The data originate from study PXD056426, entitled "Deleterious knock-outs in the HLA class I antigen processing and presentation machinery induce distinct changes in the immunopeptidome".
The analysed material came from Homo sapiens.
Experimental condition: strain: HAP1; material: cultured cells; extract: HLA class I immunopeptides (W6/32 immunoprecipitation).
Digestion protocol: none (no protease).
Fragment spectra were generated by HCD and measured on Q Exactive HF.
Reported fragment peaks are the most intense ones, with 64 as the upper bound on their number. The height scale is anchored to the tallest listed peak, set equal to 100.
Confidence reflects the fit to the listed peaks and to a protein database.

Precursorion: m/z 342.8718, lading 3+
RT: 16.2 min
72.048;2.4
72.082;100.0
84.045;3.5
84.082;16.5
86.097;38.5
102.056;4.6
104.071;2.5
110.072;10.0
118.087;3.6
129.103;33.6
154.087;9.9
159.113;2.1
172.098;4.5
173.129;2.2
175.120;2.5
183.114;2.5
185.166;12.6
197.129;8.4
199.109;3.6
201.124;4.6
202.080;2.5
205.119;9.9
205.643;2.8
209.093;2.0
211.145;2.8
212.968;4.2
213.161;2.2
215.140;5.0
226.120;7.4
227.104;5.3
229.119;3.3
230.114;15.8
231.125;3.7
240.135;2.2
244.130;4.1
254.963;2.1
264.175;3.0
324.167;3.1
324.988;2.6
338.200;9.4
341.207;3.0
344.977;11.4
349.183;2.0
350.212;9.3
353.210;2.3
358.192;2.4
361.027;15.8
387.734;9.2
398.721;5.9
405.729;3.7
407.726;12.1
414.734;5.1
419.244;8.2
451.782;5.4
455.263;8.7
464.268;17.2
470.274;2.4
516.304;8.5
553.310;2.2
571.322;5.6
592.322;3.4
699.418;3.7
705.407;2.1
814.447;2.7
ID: VLDKTKHSV (confident, 99%)
Modified residues: none
Formula: C45H79N13O14
Matched intensity: 55%
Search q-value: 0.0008
From protein: Protein PRRC1 (PRRC1, Q96M27)
Protein positions: 229-237
Protein's organism: Homo sapiens
Precursor neutral mass: 1025.594 Da
Peak identities: 72.082 -> immonium V, 84.082 -> immonium K-NH3, 86.097 -> immonium L/I, 110.072 -> immonium H, 118.087 -> y1, 185.166 -> a2, 201.124 -> int. LD-CO, 205.119 -> y2, 213.161 -> b2, 229.119 -> int. LD, 244.130 -> int. DK, 324.167 -> y3-H2O, 341.207 -> y6-H2O++, 350.212 -> y6++, 398.721 -> y7-H2O++, 407.726 -> y7++, 455.263 -> b8++, 464.268 -> y8++, 470.274 -> y4, 553.310 -> y5-H2O, 571.322 -> y5, 699.418 -> y6, 814.447 -> y7